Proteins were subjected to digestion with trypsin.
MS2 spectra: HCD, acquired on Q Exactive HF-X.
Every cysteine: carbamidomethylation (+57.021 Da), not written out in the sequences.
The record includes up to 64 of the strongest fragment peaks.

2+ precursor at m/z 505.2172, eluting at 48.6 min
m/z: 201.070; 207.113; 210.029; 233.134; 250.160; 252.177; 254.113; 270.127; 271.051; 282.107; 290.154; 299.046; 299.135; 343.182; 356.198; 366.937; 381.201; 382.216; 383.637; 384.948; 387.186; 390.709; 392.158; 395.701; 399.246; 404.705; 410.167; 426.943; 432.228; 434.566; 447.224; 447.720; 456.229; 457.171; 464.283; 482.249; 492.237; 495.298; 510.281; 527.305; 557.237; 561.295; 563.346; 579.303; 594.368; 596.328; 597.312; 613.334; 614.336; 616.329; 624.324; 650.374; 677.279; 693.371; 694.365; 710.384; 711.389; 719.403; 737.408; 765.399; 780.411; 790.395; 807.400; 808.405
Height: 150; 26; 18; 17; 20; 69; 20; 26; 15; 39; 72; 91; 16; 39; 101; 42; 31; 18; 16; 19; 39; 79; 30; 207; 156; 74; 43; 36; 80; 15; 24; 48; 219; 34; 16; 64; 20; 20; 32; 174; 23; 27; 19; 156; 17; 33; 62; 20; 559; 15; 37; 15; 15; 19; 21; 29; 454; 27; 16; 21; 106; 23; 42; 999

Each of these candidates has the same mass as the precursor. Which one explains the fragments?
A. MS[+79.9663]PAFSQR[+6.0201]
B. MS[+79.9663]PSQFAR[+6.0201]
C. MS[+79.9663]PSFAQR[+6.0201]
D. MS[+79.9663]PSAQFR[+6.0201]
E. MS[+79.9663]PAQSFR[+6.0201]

Option B.

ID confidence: 99%
Assigned peaks:
- y2, 252.177
- y3, 399.246
- y4, 527.305
- y5, 614.336
- y6, 711.389
- y6^2, 356.198
- b2, 299.046
- y3-NH3, 382.216
- y4-NH3, 510.281
- y5-H2O, 596.328
- y5-NH3, 597.312
- y6-NH3, 694.365
- y7-H3PO4, 780.411
- y7-H3PO4^2, 390.709
- b2-H3PO4, 201.070
- a2, 271.051
- precursor-H3PO4^2, 456.229